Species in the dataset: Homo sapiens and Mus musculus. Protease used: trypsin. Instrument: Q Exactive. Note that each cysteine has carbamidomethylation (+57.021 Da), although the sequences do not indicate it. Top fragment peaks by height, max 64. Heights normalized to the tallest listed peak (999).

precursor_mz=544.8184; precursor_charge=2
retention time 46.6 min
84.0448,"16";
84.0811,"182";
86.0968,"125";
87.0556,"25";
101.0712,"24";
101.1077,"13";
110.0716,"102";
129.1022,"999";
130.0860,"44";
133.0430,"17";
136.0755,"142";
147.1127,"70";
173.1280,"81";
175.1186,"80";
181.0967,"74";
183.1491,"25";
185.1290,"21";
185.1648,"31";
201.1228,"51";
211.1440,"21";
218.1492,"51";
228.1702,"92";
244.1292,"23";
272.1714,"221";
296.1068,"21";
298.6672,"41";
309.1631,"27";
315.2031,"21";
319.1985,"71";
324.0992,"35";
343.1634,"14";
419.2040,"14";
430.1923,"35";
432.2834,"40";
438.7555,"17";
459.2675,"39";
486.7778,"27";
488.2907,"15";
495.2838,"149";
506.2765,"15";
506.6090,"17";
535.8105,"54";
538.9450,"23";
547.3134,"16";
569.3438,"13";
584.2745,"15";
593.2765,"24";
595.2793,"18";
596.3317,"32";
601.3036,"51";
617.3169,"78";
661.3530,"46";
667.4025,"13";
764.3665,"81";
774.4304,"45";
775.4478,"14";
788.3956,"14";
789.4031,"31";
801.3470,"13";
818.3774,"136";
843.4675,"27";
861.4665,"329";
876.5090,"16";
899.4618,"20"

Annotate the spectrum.
m/z 147.1127: y1 +K
m/z 218.1492: y2 +A
m/z 319.1985: y3 +T
m/z 432.2834: y4 +I
m/z 547.3134: y5 +D
m/z 661.3530: y6 +N
m/z 774.4304: y7 +L
m/z 861.4665: y8 +S
m/z 495.2838: y9++ +K
m/z 228.1702: b2 +VK
m/z 315.2031: b3 +S
m/z 129.1022: y1-H2O
m/z 130.0860: y1-NH3
m/z 201.1228: y2-NH3
m/z 843.4675: y8-H2O
m/z 486.7778: y9-NH3++
m/z 211.1440: b2-NH3
m/z 535.8105: precursor-H2O++
m/z 343.1634: int(LND)
m/z 430.1923: int(SLND)
m/z 84.0811: immonium K-NH3
m/z 86.0968: immonium L/I
m/z 87.0556: immonium N
m/z 101.1077: immonium K

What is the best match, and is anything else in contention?
VKSLNDITAK
Posterior probability: 99%
Close rivals: n/a